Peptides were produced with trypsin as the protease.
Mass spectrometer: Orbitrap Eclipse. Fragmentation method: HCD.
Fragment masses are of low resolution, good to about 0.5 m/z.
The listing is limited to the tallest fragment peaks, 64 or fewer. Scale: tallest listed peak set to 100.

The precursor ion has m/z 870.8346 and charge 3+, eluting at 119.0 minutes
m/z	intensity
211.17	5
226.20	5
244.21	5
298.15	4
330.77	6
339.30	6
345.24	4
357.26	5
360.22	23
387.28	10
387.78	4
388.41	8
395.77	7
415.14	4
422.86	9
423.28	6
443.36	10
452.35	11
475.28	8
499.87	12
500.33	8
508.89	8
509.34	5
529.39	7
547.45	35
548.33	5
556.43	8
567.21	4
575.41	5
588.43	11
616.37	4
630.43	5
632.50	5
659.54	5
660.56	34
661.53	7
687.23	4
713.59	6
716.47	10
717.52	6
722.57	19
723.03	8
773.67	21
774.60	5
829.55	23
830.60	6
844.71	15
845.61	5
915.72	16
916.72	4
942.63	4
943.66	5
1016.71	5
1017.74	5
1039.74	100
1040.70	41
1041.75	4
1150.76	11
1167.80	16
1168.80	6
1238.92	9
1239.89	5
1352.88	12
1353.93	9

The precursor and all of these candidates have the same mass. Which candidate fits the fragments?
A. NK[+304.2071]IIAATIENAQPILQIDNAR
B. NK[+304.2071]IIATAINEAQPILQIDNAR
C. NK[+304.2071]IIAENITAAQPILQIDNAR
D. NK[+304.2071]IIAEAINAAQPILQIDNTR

Answer: A
Matched b and y ions stand at 23 for A, 21 for B, 19 for C and 8 for D.

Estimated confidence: 0.99
Peak assignments: 360.22 = y3, 387.28 = b4^2, 422.86 = b5^2, 475.28 = y4, 508.89 = b7^2, 529.39 = b2-H2O, 547.45 = b2, 548.33 = b2 M+1, 556.43 = b8-H2O^2, 575.41 = y10-H2O^2, 588.43 = y5, 632.50 = a3, 660.56 = b3, 661.53 = b3 M+1, 687.23 = b10^2, 713.59 = b11-H2O^2, 716.47 = y6, 717.52 = y6 M+1, 722.57 = b11^2, 773.67 = b4, 774.60 = b4 M+1, 829.55 = y7, 830.60 = y7 M+1, 844.71 = b5, 845.61 = b5 M+1, 915.72 = b6, 916.72 = b6 M+1, 942.63 = y8, 1016.71 = b7, 1039.74 = y9, 1040.70 = y9 M+1, 1150.76 = y10-NH3, 1167.80 = y10, 1168.80 = y10 M+1, 1238.92 = y11, 1352.88 = y12, 1353.93 = y12 M+1